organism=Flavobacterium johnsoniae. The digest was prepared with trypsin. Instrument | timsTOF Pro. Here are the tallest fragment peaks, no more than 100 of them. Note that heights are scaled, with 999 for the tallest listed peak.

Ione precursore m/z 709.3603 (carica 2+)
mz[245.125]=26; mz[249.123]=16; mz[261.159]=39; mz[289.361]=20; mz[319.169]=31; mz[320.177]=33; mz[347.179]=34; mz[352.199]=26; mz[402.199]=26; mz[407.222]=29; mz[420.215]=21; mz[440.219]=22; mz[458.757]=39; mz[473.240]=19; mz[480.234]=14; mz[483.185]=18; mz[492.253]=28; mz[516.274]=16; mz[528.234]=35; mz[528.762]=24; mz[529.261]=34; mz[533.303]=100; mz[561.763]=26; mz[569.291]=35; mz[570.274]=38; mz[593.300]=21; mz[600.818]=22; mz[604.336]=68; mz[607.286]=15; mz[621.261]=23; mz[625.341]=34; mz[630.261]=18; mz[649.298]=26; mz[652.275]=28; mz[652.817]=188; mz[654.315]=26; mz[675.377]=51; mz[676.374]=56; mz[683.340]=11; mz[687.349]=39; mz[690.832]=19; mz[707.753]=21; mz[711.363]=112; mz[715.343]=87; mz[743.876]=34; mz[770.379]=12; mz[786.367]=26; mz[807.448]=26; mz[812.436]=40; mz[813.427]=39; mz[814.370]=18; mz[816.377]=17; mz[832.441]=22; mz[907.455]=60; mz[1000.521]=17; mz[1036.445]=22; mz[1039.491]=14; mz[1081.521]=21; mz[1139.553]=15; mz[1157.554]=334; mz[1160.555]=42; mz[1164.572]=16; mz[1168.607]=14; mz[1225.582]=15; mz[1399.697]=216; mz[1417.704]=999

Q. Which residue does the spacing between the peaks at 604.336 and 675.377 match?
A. Difference 71.041, in line with alanine (A) (residue mass 71.037).

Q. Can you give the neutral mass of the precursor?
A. 1416.706 Da [(m/z − 1.00728) × 2].

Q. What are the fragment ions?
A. 319.169: y3 +GSR, 420.215: y4 +T, 533.303: y5 +L, 604.336: y6 +A, 675.377: y7 +A, 812.436: y8 +H, 528.762: y10^2 +ED, 1157.554: y11 +T, 652.817: y12^2 +F, 261.159: b2 +LF, 814.370: b7, 245.125: y2-NH3, 516.274: y5-NH3, 1139.553: y11-H2O, 570.274: y11-H2O^2, 473.240: b4-H2O, 1081.521: b10-H2O, 1225.582: b12-H2O, 1417.704: precursor, 483.185: TEDH internal

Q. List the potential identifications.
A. LFTEDHAALTGSR
Estimated probability: 99%
Not ruled out: none in contention